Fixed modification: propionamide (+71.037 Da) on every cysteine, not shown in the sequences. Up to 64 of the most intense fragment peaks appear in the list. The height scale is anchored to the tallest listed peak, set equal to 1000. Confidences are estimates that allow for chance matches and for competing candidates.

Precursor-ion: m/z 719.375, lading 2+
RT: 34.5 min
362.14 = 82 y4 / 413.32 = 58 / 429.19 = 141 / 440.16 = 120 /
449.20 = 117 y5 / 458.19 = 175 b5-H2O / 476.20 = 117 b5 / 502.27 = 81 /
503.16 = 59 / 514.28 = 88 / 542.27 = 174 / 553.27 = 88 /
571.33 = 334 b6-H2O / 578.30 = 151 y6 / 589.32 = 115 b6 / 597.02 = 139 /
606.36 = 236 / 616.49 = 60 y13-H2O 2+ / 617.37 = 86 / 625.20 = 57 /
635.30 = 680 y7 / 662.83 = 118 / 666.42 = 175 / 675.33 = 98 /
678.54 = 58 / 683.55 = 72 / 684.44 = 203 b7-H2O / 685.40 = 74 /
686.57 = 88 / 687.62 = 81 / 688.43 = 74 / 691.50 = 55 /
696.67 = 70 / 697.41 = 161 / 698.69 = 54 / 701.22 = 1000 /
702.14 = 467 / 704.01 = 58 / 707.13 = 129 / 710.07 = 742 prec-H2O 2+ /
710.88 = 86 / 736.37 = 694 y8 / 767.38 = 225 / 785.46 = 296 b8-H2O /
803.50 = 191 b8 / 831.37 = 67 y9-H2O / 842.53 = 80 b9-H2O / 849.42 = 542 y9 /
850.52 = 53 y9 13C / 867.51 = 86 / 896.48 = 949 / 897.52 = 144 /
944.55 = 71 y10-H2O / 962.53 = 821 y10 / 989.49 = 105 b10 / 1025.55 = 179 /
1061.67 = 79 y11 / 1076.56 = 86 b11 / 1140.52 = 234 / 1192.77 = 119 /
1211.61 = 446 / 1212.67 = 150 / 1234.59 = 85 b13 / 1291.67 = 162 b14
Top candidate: STSTVLITGESGTGK
P(correct): 0.99
Molecular formula: C59H104N16O25 | Theoretical neutral mass: 1436.7359 Da | Bond coverage: 10 of 14 | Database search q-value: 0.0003 | From protein: Sigma-54 interacting protein (CD630_32330, Q17ZX8) | Species: Clostridioides difficile

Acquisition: Sample species: Clostridioides difficile 630. Digested with trypsin. Instrument: LTQ Orbitrap Velos, CID. Fragments were measured at unit resolution, so match them within 0.5 m/z.